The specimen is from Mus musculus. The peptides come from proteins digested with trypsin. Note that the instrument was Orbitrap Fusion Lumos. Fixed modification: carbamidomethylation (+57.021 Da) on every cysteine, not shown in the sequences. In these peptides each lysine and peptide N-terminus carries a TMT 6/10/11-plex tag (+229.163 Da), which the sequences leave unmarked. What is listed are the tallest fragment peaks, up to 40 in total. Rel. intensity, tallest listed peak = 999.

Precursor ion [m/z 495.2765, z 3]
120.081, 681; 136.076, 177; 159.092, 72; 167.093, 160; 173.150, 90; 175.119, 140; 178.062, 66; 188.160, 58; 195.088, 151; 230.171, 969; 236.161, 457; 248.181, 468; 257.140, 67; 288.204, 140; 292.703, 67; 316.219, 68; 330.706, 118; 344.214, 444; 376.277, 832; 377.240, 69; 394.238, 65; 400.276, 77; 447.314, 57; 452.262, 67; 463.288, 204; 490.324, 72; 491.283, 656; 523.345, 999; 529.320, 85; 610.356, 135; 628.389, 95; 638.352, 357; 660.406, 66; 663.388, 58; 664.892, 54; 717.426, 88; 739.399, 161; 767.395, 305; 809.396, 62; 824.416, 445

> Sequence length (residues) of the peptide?
8 residues long.

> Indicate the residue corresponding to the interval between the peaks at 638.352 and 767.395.
Gap: 129.043 | Match: glutamate (E) | Residue mass: 129.043

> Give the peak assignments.
  376.277 y1
  523.345 y2
  660.406 y3
  330.706 y3 2+
  717.426 y4
  344.214 b1
  491.283 b2
  638.352 b3
  767.395 b4
  824.416 b5
  316.219 a1
  463.288 a2
  610.356 a3
  739.399 a4
  167.093 internal GH-CO
  195.088 internal GH
  120.081 imm. F
  230.171 cleaved tag

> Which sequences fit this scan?
NFFEGHFK
Probability correct: 99%

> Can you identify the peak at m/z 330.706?
That peak, m/z 330.706, is y3 2+: the last 3 residues (HFK), charge 2+.

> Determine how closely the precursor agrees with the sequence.
We calculate m/z 495.2748, so the error is +3.5 ppm.

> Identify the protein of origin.
Gem (Nuclear organelle) associated protein 4 (Gemin4, Q6P6L6), residues 776 to 783.

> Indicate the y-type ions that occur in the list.
y1, y2, y3 and y4.